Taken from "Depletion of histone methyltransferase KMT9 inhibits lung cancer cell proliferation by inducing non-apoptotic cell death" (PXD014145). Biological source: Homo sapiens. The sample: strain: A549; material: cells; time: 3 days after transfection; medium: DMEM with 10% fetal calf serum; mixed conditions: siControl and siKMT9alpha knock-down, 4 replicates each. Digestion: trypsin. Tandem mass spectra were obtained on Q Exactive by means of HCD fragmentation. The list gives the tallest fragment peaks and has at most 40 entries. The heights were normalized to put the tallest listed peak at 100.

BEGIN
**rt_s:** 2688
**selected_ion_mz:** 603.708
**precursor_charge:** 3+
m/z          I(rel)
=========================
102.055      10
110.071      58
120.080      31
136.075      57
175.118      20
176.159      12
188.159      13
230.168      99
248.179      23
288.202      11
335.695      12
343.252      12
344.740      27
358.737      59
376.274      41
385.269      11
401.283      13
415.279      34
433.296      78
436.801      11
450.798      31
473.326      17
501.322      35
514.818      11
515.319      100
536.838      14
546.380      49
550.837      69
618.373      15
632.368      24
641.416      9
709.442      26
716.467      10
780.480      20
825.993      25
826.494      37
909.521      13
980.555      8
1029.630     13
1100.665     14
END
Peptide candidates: {"(+229.16)-K(+229.16)EIAEAYLGK(+229.16)": "99%"}
Modified residues: a TMT 6/10/11-plex tag on the N-terminus, a TMT 6/10/11-plex tag on K1 and a TMT 6/10/11-plex tag on K10; Formula: C75[13C]12H144N15[15N]3O22; Calculated mass: 1808.1016 Da; Explained intensity: 65%; Backbone bonds with an ion: 8 of 9; Source protein: Heat shock cognate 71 kDa protein (HSPA8, P11142); Location: 128-137; Protein's organism: Homo sapiens; Measured neutral mass: 1808.102 Da; Peptide ends: one end was not made by the enzyme; Order taken from the database: K1-E2
Peak identities: immonium E (102.055), immonium Y (136.075), intact tag (230.168), b2++ (358.737), y1 (376.274), b3++ (415.279), y2 (433.296), b4++ (450.798), b5++ (515.319), y3 (546.380), b6++ (550.837), b7++ (632.368), y4 (709.442), b2 (716.467), y5 (780.480), y6 (909.521), y7 (980.555), b5 (1029.630), b6 (1100.665)